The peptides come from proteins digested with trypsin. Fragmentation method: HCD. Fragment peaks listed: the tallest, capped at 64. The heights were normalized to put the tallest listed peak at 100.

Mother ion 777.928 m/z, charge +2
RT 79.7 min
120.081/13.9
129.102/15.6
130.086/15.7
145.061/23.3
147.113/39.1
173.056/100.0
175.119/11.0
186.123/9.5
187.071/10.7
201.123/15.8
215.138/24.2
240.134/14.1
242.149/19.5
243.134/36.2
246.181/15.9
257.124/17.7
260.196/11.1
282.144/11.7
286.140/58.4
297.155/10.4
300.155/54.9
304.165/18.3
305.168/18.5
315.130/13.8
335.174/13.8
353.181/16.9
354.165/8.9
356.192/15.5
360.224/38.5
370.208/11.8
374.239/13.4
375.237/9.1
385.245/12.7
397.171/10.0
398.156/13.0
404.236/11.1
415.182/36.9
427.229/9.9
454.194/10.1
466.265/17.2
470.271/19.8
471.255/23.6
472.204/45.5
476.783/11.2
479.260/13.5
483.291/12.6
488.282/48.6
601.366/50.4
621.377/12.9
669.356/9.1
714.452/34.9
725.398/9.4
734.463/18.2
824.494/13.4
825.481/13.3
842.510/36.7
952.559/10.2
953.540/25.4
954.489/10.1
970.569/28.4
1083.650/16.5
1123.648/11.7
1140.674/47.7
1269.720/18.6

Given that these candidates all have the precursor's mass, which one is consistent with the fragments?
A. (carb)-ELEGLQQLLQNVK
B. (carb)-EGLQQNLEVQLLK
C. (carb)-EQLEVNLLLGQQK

Result: A, (carb)-ELEGLQQLLQNVK. The b and y ion matches total 16 for A, 3 for B and 2 for C.

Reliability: very high, 99%
Fragment annotation: 173.056: b(1), 286.140: b(2), 300.155: LEG internal, 601.366: y(5), 488.282: y(4), 1140.674: y(10), 472.204: b(4), 147.113: y(1), 360.224: y(3), 415.182: b(3), 842.510: y(7), 243.134: LE internal, 714.452: y(6), 970.569: y(8), 953.540: y(8)-NH3, 215.138: LE-CO internal, 471.255: y(4)-NH3, 145.061: a(1), 470.271: y(4)-H2O, 242.149: LQ internal, 1269.720: y(11), 257.124: QQ internal, 1083.650: y(9), 246.181: y(2), 130.086: y(1)-NH3, 129.102: y(1)-H2O, 356.192: LQN internal, 825.481: y(7)-NH3, 483.291: LQQL internal, 370.208: LQQ internal, 1123.648: y(10)-NH3, 282.144: LEG-H2O internal, 187.071: EG internal, 454.194: b(4)-H2O, 954.489: b(8), 397.171: b(3)-H2O, 427.229: GLQQ internal